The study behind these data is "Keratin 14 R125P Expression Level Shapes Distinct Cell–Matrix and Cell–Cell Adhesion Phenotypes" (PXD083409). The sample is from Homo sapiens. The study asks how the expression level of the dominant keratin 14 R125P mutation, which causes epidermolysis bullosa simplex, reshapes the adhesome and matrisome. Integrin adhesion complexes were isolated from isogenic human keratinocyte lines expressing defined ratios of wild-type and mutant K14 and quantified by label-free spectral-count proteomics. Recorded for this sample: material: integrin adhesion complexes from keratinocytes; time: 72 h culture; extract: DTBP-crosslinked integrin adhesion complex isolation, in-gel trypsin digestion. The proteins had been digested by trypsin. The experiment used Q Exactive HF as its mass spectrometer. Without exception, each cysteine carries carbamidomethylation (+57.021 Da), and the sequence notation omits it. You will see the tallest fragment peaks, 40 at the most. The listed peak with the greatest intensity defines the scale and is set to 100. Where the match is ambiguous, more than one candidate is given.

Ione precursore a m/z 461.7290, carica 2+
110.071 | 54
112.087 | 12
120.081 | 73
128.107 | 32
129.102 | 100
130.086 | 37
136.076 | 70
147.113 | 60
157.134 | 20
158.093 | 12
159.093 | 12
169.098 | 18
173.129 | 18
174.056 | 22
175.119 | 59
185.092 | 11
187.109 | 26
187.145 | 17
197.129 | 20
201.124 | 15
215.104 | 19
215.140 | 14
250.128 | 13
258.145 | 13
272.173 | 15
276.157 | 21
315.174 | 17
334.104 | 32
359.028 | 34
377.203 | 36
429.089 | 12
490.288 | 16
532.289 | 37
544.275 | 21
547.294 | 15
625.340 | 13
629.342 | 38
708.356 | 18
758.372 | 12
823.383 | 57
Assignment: VDW[Dioxidation]LTEK [90%]
Calculated mass: 921.4444 Da | Mass error: -1.0 ppm | Intensity explained: 36% | Bond coverage: 6 of 6 | Neutral mass: 921.443 Da | Order not fixed by the main ion series: none
Labelled peaks: 129.10 y1-H2O, 147.11 y1, 823.38 y6, 130.09 y1-NH3, 377.20 y3, 187.11 a2, 276.16 y2, 215.10 b2, 708.36 y5, 490.29 y4, 258.15 y2-H2O, 159.09 imm W